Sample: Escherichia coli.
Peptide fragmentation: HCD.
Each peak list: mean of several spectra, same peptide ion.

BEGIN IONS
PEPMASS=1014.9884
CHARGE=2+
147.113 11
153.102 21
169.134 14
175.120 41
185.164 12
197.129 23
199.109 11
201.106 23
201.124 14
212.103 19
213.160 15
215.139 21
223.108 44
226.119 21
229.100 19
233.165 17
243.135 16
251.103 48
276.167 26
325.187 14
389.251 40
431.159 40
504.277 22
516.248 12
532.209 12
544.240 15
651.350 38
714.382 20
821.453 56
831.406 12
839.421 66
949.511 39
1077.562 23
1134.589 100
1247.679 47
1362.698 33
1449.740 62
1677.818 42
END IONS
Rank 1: SYTPMSDLGQQGLFDITR - near certain, 99%
Modifications: none
Explained intensity: 79%
Bonds covered: 14 of 17
From protein: Formate hydrogenlyase transcriptional activator FhlA (fhlA, P19323)
Location: 2-19
Organism: Escherichia coli
Residues whose order the peaks leave open: S1-Y2, P4-M5, G12-L13
Fragment annotation:
175.12 → y1
197.13 → int. IT-H2O
199.11 → int. TP
201.11 → int. PM-CO
215.14 → int. IT
223.11 → a2
229.10 → int. PM
251.10 → b2
276.17 → y2
389.25 → y3
431.16 → int. PMSD
504.28 → y4
544.24 → int. PMSDL
651.35 → y5
821.45 → y7
839.42 → y15++
949.51 → y8
1077.56 → y9
1134.59 → y10
1247.68 → y11
1362.70 → y12
1449.74 → y13
1677.82 → y15